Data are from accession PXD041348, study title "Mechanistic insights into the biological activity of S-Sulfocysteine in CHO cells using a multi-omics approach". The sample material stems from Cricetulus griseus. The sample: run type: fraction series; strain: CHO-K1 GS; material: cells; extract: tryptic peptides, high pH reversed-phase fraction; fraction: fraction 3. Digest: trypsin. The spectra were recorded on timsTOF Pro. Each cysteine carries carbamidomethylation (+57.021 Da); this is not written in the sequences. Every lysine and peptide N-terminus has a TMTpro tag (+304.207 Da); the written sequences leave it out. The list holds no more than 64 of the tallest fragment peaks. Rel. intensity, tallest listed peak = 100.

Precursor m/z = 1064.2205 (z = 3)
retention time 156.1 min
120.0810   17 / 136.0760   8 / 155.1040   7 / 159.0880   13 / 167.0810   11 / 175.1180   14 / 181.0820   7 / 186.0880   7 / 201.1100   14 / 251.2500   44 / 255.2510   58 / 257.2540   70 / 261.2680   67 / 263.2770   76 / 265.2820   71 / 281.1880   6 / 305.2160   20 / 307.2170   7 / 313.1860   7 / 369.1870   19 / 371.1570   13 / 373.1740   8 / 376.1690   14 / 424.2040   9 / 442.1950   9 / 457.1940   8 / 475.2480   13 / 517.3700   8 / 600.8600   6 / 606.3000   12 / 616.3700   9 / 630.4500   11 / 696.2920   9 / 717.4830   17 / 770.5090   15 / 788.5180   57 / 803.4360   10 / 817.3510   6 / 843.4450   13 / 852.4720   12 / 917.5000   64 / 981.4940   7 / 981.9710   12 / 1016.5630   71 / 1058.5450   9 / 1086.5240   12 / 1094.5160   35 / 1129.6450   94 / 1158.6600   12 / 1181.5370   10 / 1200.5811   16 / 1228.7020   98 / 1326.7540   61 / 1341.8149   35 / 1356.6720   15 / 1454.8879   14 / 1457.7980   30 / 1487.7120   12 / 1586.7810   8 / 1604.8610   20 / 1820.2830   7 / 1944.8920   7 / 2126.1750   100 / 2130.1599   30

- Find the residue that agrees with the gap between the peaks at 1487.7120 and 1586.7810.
  Gap: 99.0690 | Match: valine (V) | Residue mass: 99.0684

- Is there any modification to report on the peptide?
  Negative.

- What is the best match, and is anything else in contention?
  VIISAPSADAPMFVMGVNQDKYDN
Estimated confidence: confident
Could also be: none in contention

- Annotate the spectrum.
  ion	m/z
y4	843.4450
y7	1200.5811
y9	1356.6720
y10	1487.7120
y11	1586.7810
b2	517.3700
b3	630.4500
b4	717.4830
b5	788.5180
b9	1158.6600
b11	1326.7540
b12	1457.7980
b13	1604.8610
y14-NH3	1944.8920
b5-H2O	770.5090
precursor-NH3 3+	1058.5450
internal PSAD	371.1570
internal PMF	376.1690
internal PSADA	442.1950
F immonium	120.0810
Y immonium	136.0760
whole tag	305.2160

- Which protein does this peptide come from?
  Glyceraldehyde-3-phosphate dehydrogenase (GAPDH, P17244), residues 117 to 140 (shared; other genes: 7).

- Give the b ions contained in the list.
  b2, b3, b4, b5, b9, b11, b12 and b13.

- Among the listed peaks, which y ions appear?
  y4, y7, y9, y10 and y11.

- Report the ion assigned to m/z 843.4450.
  Ion: y4. m/z: 843.4450. Corresponds to the last 4 residues (KYDN), charge 1+.